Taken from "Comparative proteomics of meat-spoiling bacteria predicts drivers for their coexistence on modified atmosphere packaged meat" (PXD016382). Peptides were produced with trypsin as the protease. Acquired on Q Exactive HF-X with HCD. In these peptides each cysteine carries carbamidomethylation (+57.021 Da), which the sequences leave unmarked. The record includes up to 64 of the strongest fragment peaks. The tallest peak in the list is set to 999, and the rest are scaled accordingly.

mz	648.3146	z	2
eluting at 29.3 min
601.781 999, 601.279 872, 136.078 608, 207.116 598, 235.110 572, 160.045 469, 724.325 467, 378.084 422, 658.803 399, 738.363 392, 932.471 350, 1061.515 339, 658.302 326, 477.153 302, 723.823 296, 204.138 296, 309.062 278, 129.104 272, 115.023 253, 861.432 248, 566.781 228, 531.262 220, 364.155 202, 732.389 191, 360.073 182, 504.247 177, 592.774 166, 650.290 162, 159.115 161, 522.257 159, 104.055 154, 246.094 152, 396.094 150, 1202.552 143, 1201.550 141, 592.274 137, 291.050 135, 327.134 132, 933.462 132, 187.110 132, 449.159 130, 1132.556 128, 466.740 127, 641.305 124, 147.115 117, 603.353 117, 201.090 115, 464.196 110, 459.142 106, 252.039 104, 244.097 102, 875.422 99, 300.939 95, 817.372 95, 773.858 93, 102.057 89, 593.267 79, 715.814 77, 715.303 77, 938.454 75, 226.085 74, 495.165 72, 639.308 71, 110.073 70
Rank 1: YAEAEENWRK
ID confidence: firm
Modifications: none
Molecular formula: C57H82N16O19
Calculated mass: 1294.5942 Da
Precursor mass error: +15.8 ppm
Intensity explained: 31%
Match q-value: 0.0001
Protein: tRNA (Adenosine(37)-N6)-threonylcarbamoyltransferase complex dimerization subunit type 1 TsaB (tsaB, A0A2R7ZWK3)
Order taken from the database: E6-R9
Fragment matches:
136.08	Y immonium
207.12	a2
235.11	b2
932.47	y7
1061.52	y8
129.10	y1-H2O
861.43	y6
566.78	y9^2
531.26	y8^2
364.16	b3
732.39	y5
522.26	y8-H2O^2
1132.56	y9
466.74	y7^2
147.12	y1
102.06	E immonium
639.31	p-H2O^2